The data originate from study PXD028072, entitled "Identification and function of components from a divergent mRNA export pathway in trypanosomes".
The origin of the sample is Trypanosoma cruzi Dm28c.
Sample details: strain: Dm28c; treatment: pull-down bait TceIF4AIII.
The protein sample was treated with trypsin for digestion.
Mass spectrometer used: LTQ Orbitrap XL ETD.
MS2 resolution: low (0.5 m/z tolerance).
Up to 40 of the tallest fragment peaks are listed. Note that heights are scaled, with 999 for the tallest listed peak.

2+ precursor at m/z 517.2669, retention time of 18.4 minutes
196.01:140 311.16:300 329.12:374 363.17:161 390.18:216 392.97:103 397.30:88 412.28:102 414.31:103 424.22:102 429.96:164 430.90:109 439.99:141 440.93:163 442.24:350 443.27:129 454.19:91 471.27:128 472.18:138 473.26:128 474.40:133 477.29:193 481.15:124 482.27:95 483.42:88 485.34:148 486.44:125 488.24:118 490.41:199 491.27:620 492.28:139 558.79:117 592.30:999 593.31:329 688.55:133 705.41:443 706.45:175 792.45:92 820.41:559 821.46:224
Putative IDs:
1. (+27.99)-GKDLTTSQR [0.85]
Chemical formula: C41H72N14O17 | Protein's organism: Trypanosoma cruzi | Precursor neutral mass: 1032.519 Da | Residues the ladder does not order: G1-K2, S7-R9
Explained peaks: 390.18 (y3); 491.27 (y4); 592.30 (y5); 705.41 (y6); 820.41 (y7); 329.12 (b3); 442.24 (b4); 196.01 (b2-H2O); 311.16 (b3-H2O); 424.22 (b4-H2O); 443.27 (b4 13C); 492.28 (y4 13C); 593.31 (y5 13C); 706.45 (y6 13C); 821.46 (y7 13C)